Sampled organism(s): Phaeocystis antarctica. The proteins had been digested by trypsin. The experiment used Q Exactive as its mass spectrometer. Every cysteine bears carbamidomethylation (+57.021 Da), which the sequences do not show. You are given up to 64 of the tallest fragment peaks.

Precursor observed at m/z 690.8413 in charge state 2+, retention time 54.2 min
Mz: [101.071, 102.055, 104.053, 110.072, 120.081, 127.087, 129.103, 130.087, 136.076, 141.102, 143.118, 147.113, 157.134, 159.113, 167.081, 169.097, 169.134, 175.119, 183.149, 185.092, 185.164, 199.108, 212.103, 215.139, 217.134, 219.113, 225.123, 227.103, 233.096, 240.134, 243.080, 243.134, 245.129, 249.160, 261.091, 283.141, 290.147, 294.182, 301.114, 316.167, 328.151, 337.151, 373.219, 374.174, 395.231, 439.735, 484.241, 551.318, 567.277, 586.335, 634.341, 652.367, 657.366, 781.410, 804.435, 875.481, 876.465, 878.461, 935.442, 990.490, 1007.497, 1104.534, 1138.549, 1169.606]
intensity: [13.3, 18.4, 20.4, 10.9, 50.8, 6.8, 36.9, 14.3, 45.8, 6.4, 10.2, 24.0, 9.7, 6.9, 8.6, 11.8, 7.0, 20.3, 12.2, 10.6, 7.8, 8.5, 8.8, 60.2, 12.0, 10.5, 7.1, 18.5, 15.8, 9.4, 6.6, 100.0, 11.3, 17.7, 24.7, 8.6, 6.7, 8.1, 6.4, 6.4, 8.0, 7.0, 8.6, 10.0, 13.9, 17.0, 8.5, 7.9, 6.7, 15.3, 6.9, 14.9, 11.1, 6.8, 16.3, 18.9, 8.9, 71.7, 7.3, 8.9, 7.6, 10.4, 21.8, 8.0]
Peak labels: 243.134 = b2, 878.461 = y8, 215.139 = a2, 120.081 = imm F, 129.103 = y1-H2O, 261.091 = int. EM, 147.113 = y1, 1138.549 = y10, 104.053 = imm M, 227.103 = int. EP, 102.055 = imm E, 439.735 = y8²⁺, 233.096 = int. EM-CO, 652.367 = y6, 130.087 = y1-NH3, 395.231 = y3, 374.174 = b3, 199.108 = int. EP-CO, 484.241 = int. PETGV, 294.182 = y2, 328.151 = int. PET, 551.318 = y5, 1007.497 = y9, 225.123 = b2-H2O, 781.410 = y7, 243.080 = int. EM-H2O
Shortlist:
* IEMEPETGVTFK: 99%
Theoretical neutral mass: 1379.6643 Da
Intensity explained: 59%
Bonds covered: 9 of 11
Source protein: ATPase AAA-type core domain-containing protein (PANT1444_LOCUS8047, A0A7S0EGD0)
Position in protein: 212-223
Order not fixed by the main ion series: I1-E2, G8-V9